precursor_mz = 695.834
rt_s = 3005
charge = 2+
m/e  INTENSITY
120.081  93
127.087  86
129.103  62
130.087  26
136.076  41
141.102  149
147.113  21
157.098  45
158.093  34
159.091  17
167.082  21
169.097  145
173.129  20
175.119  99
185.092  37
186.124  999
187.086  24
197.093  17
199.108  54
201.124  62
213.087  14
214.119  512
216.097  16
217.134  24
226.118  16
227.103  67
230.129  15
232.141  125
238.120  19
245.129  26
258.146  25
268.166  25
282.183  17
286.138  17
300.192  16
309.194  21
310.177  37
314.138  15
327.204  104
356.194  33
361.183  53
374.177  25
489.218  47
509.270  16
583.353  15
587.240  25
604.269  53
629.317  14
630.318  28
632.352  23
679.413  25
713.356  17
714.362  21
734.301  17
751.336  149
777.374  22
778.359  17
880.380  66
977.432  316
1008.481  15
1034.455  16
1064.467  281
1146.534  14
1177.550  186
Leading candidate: NVISPEFNEEGR
Match probability: 0.99
Alternative assignments: none
Modified residues: none; Elemental formula: C59H91N17O22; Matched intensity: 77%; Precursor neutral mass: 1389.653 Da; Order not fixed by the main ion series: N1-V2, N8-E9
Assignments: 120.08 imm(F) | 157.10 SP-CO internal | 158.09 y1-NH3 | 167.08 SP-H2O internal | 173.13 IS-CO internal | 175.12 y1 | 185.09 SP internal | 186.12 a2 | 197.09 b2-NH3 | 199.11 PE-CO internal | 201.12 IS internal | 214.12 b2 | 227.10 PE internal | 232.14 y2 | 282.18 VIS-H2O internal | 300.19 VIS internal | 309.19 b3-H2O | 310.18 b3-NH3 | 314.14 SPE internal | 327.20 b3 | 361.18 y3 | 489.22 y8++ | 587.24 y5-NH3 | 604.27 y5 | 751.34 y6 | 880.38 y7 | 977.43 y8 | 1064.47 y9 | 1177.55 y10

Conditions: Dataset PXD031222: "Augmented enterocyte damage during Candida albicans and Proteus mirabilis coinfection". Species in the dataset: Candida albicans and Proteus mirabilis HI4320. Pellets were bead-beaten in SDS lysis buffer; supernatants were concentrated on C4 SPE. Proteins were reduced, alkylated, acetone-precipitated and digested with trypsin/LysC. Nano-LC on a 50 cm C18 column, positive ESI, Q Exactive HF data-dependent Top15 HCD, label-free. Sample conditions: strain: HI4320; medium: KBM cell culture medium; treatment: none (unconditioned medium); time: 5 h. The proteins were cleaved with trypsin. Tandem mass spectra were obtained on Q Exactive HF.